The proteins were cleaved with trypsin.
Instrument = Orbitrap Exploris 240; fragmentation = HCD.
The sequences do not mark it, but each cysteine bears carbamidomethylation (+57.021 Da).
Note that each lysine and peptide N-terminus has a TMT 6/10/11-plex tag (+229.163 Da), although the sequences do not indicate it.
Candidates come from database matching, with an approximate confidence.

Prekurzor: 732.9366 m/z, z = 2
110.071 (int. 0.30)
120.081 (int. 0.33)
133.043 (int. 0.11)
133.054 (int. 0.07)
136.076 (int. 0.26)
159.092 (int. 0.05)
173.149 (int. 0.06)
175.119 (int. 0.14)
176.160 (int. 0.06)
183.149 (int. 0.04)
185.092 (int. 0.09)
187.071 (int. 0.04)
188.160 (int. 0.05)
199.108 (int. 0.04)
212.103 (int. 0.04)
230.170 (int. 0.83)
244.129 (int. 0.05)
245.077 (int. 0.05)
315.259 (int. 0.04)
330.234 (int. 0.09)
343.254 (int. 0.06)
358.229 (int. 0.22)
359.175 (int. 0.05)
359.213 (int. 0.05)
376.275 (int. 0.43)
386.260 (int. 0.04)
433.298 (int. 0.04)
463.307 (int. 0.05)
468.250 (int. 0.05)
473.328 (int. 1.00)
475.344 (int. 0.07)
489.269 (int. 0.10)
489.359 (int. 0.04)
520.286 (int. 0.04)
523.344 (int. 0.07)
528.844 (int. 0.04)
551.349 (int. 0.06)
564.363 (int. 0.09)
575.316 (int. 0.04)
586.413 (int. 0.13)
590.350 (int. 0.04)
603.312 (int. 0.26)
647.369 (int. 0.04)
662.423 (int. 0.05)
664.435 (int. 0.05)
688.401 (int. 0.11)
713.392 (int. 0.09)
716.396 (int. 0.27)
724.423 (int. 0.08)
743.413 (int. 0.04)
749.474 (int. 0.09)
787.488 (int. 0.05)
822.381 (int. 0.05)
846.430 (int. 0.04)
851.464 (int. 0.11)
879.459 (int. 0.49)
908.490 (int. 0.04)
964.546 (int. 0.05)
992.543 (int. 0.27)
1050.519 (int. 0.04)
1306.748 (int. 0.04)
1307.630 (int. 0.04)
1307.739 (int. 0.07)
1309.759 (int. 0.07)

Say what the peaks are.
{"y1": 376.275, "y2": 473.328, "y3": 586.413, "y4": 749.474, "b1": 358.229, "b2": 489.269, "b3": 603.312, "b4": 716.396, "b5": 879.459, "b6": 992.543, "a1": 330.234, "a3": 575.316, "a4": 688.401, "a5": 851.464, "a6": 964.546, "precursor-NH3(2+)": 724.423, "internal MNL": 359.175, "imm(Y)": 136.076, "cleaved tag": 230.170}

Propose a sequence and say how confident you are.
QMNLYIPK
Probability: 99%

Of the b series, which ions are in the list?
b1, b2, b3, b4, b5 and b6.

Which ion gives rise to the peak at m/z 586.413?
The peak at m/z 586.413 is y3: the last 3 residues (IPK), charge 1+.

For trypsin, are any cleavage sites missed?
Count: 0.